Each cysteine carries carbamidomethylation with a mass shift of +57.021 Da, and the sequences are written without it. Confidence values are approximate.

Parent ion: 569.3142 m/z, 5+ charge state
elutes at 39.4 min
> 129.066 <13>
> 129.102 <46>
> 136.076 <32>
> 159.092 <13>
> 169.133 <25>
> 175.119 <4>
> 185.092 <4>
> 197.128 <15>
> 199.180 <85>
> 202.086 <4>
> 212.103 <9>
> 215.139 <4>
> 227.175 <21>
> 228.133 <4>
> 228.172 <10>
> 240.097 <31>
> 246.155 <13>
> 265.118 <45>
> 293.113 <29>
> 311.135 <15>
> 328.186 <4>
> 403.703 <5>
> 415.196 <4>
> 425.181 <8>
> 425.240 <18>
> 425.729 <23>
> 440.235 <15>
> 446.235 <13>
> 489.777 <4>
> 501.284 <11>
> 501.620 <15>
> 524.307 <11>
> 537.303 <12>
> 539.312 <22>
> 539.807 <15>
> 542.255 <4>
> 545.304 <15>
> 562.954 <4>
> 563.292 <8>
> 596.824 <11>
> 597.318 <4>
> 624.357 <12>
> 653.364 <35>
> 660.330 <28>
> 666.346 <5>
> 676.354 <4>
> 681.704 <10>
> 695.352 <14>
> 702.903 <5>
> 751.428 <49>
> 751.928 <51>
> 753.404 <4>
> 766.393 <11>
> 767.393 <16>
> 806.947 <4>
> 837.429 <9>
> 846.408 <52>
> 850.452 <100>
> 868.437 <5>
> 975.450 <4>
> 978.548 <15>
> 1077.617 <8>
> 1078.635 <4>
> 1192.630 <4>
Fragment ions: 175.12 y1, 440.24 y3, 624.36 y5, 753.40 y6, 850.45 y7, 425.73 y7++, 978.55 y8, 489.78 y8++, 1077.62 y9, 539.31 y9++, 596.82 y10++, 653.36 y11++, 702.90 y12++, 751.43 y13++, 501.28 y13+++, 227.18 b2, 806.95 y14-NH3++, 537.30 b5-H2O, 199.18 a2, 129.07 int AG, 169.13 int PV-CO, 197.13 int PV, 228.13 int GGL, 228.17 int VK, 328.19 int VLD, 425.24 int PVLD, 524.31 int PVLDV, 501.62 y13+++ 13C, 751.93 y13++ 13C
Match: IIEQAGGLATTGTQPVLDVKPEAIHQR (prob. 90%)
Modifications: none | Protein match: Fructose-1,6-bisphosphatase isozyme 2 (FBP2, O00757) | Organism: Homo sapiens | Residues the ladder does not order: E3-Q14, A23-I24, H25-Q26

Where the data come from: The sample material stems from Homo sapiens. Precursors were fragmented using HCD.